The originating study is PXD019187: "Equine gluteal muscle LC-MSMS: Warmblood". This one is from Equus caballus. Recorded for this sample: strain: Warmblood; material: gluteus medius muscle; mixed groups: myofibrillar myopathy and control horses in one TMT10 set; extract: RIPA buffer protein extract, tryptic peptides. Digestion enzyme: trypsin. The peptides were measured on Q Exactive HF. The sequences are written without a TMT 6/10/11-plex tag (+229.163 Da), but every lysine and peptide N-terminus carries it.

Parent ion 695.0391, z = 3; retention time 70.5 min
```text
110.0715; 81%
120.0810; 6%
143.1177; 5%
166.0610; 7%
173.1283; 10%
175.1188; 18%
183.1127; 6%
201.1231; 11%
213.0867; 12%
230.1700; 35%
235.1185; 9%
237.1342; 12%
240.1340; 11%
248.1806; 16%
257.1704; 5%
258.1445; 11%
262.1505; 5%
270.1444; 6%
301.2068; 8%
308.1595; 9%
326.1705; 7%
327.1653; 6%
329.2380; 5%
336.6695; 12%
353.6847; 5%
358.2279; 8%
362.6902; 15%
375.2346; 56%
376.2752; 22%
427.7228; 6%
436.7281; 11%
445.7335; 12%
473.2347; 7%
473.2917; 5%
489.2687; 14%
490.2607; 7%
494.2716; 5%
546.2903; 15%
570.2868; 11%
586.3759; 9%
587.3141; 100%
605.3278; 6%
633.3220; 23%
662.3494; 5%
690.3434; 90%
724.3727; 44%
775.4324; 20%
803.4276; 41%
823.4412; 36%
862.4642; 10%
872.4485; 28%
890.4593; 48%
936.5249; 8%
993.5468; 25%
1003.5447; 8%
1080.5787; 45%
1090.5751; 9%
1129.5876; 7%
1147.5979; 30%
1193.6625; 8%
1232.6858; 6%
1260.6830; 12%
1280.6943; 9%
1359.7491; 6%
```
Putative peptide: AGMGSGLSLSGIVHPDLSR
Confidence: confident
Other possibilities: nothing close
Theoretical neutral mass: 2082.1095 Da | Explained intensity: 87% | Backbone bonds with an ion: 18 of 18 | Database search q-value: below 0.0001 | From protein: Very long-chain specific acyl-CoA dehydrogenase, mitochondrial (ACADVL, A0A3Q2H2J1)
Ion assignments: 110.0715 is imm(H); 173.1283 is internal LS-28; 175.1188 is y1; 183.1127 is internal LS-18; 201.1231 is internal LS; 213.0867 is internal PD; 230.1700 is cleaved tag; 235.1185 is internal HP; 237.1342 is internal VH; 240.1340 is internal SGL-18; 258.1445 is internal SGL; 262.1505 is y2; 301.2068 is b1; 326.1705 is internal PDL; 353.6847 is y6-18^2+; 358.2279 is b2; 362.6902 is y6^2+; 375.2346 is y3; 473.2347 is y4-17; 489.2687 is b3; 490.2607 is y4; 546.2903 is b4; 570.2868 is y5-17; 587.3141 is y5; 605.3278 is a5; 633.3220 is b5; 662.3494 is a6; 690.3434 is b6; 724.3727 is y6; 775.4324 is a7; 803.4276 is b7; 823.4412 is y7; 862.4642 is a8; 872.4485 is b8-18; 890.4593 is b8; 936.5249 is y8; 993.5468 is y9; 1003.5447 is b9; 1080.5787 is y10; 1090.5751 is b10; 1129.5876 is b11-18; 1147.5979 is b11; 1193.6625 is y11; 1232.6858 is a12; 1260.6830 is b12; 1280.6943 is y12; 1359.7491 is b13